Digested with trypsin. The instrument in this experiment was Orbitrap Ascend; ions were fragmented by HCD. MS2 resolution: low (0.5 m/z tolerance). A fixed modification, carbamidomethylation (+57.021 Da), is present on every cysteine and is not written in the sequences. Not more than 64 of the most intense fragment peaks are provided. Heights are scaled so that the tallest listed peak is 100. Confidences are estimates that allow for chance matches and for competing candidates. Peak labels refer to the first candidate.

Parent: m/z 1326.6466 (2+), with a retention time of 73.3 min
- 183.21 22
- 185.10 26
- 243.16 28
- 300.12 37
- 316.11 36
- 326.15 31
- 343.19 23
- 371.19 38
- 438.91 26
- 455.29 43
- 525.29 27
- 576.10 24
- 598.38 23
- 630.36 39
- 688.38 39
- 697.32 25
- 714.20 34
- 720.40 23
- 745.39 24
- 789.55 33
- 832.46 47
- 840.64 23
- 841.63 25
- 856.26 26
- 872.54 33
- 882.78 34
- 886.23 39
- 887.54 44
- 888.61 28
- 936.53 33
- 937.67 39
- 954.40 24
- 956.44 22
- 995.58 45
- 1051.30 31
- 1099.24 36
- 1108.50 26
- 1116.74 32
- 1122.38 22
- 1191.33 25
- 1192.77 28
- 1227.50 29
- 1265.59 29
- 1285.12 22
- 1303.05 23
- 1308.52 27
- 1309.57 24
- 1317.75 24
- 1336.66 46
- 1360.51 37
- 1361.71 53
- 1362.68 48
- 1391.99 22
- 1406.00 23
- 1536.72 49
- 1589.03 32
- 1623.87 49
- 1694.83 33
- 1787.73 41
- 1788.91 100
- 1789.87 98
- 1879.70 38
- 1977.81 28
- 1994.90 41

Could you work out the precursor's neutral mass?
2651.279 Da, i.e. (m/z − 1.00728) × 2.

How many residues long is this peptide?
A total of 24 residues.

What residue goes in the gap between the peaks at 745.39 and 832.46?
Spacing 87.07 -> serine (S), residue mass 87.03.

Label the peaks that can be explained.
185.10 [y1], 598.38 [y4], 745.39 [y5], 832.46 [y6], 995.58 [y7], 1108.50 [y8], 1317.75 [prec-H2O++], 1336.66 [y10], 1536.72 [y12], 1623.87 [y13], 1694.83 [y14], 1879.70 [y16], 1977.81 [y17-NH3], 1994.90 [y17]

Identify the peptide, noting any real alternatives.
* ATGATQQDANASSLLDIYSFWLNR(+10.01) [near certain]

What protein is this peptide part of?
Isoform 3 of Nucleolar and coiled-body phosphoprotein 1 (NOLC1, Q14978-3), residues 37 to 60.